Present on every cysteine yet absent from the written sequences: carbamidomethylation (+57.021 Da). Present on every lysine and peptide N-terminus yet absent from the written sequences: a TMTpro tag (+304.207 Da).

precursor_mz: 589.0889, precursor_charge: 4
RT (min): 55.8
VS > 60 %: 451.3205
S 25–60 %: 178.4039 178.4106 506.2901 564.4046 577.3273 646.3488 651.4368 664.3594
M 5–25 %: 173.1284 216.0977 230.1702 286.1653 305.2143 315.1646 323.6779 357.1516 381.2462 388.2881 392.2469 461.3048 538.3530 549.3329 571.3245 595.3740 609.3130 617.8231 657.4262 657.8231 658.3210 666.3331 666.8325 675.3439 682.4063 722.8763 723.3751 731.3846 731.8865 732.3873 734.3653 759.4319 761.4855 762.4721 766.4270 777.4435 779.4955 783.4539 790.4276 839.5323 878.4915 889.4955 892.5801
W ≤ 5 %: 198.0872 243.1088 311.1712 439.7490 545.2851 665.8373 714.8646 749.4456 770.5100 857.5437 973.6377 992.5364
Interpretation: SNASLTNNQNLIQSLK (confidence 99%)
Modified residues: only the fixed ones; Elemental formula: C88[13C]14H175N25[15N]4O33; Matched intensity: 54%; Cleavages seen: 12 of 15; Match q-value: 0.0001; Protein match: Nucleoprotein TPR (TPR, P12270); Protein's organism: Homo sapiens; Neutral mass: 2352.326 Da; Order taken from the database: N8-L11
Labelled peaks: y1 = 451.3205; y2 = 564.4046; y3 = 651.4368; y4 = 779.4955; y5 = 892.5801; b1 = 392.2469; b2 = 506.2901; b3 = 577.3273; b4 = 664.3594; b5 = 777.4435; b6 = 878.4915; b7 = 992.5364; y4-H2O = 761.4855; y4-NH3 = 762.4721; y4-H2O++ = 381.2462; b4-H2O = 646.3488; b5-H2O = 759.4319; a3 = 549.3329; a5 = 749.4456; internal TN-H2O = 198.0872; internal TN = 216.0977; internal NQ = 243.1088; internal NNQ = 357.1516; cleaved tag = 305.2143

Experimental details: The sample was prepared from Homo sapiens. Cells lysed in 8 M urea/EPPS, reduced (TCEP), alkylated (iodoacetamide), methanol-chloroform precipitated, trypsin digested, TMT labelled and fractionated; analysed on Orbitrap Fusion Lumos. Protease for the digest: trypsin. Mass spectrometer Orbitrap Fusion Lumos, fragmentation HCD.